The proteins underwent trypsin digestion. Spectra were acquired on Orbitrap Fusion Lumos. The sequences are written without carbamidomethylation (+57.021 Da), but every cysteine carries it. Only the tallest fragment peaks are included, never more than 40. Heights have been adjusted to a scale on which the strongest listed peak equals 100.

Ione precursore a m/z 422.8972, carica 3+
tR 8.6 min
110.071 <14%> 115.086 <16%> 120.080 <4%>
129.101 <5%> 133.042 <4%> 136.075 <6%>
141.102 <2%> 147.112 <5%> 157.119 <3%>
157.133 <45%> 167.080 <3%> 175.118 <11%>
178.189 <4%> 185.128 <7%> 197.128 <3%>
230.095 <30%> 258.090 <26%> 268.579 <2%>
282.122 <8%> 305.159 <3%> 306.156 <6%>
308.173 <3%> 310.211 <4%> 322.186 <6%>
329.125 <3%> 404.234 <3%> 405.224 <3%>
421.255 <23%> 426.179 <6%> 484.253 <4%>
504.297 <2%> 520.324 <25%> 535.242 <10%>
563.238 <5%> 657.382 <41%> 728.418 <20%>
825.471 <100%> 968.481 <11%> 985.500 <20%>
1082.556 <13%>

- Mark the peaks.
  825.47 [y7]; 157.13 [a2]; 657.38 [y5]; 230.10 [int(PC-CO)]; 258.09 [int(PC)]; 520.32 [y4]; 421.26 [y3]; 728.42 [y6]; 985.50 [y8]; 110.07 [imm H]; 1082.56 [y9]; 968.48 [y8-NH3]; 175.12 [y1]; 185.13 [b2]; 306.16 [int(PAH)]; 426.18 [int(PCPA)]; 322.19 [y2]; 563.24 [int(PCPAH)]; 133.04 [imm C(cam)]; 120.08 [imm F]; 329.13 [int(CPA)]; 308.17 [int(AHV)]; 405.22 [int(PAHV)]; 305.16 [y2-NH3]

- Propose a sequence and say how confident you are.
  ALPCPAHVVFR (99%)

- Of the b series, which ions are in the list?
  b2.

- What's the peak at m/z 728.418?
  m/z: 728.418 | Ion: y6 | Description: the last 6 residues (AHVVFR), charge 1+